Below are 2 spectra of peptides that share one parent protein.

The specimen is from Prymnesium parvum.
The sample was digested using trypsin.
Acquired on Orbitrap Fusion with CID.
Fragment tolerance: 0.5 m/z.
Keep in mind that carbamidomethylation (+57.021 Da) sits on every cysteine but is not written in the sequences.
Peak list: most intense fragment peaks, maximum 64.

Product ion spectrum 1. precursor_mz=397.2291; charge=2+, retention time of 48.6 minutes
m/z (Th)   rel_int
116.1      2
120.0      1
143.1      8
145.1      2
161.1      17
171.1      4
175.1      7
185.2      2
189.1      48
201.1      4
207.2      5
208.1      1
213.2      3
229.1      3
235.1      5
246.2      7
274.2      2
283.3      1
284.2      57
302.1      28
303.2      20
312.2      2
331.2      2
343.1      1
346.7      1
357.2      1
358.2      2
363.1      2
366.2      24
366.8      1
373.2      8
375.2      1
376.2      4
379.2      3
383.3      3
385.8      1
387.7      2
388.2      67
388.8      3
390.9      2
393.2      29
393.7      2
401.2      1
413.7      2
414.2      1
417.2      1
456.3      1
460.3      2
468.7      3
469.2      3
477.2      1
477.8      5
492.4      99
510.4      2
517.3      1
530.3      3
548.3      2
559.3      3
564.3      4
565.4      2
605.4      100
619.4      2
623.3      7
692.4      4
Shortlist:
1. TSIVFAR	99%
Fragment matches: 161.1 a2 | 171.1 b2-H2O | 175.1 y1 | 189.1 b2 | 229.1 y2-NH3 | 246.2 y2 | 284.2 b3-H2O | 302.1 b3 | 376.2 y3-NH3 | 383.3 b4-H2O | 388.2 precursor-H2O++ | 393.2 y3 | 492.4 y4 | 530.3 b5-H2O | 548.3 b5 | 605.4 y5 | 692.4 y6

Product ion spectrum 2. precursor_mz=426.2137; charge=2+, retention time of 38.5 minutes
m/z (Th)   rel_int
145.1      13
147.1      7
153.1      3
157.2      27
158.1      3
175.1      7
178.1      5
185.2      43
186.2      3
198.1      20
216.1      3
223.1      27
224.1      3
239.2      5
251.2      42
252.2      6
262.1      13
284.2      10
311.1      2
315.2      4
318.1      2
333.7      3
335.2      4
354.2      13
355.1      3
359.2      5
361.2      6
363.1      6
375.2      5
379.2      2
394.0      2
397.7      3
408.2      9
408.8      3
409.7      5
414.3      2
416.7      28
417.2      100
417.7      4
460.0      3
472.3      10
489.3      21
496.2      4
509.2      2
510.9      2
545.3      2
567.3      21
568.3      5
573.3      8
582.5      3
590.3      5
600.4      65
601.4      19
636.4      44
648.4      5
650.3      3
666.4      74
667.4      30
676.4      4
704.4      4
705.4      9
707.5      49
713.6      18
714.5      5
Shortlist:
1. GSAFNIDK	99%
Fragment matches: 145.1 b2 | 147.1 y1 | 198.1 b3-H2O | 216.1 b3 | 262.1 y2 | 354.2 y6++ | 375.2 y3 | 417.2 precursor-H2O++ | 472.3 y4-NH3 | 489.3 y4 | 573.3 b6-NH3 | 590.3 b6 | 636.4 y5 | 705.4 b7 | 707.5 y6

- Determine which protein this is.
  Mg-protoporphyrin IX chelatase (AB1Y20_000090, A0AB34K4W5).

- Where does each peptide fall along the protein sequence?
  GSAFNIDK (146-153), TSIVFAR (334-340).

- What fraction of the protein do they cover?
  The protein has 770 residues and they cover 15 of them (2%).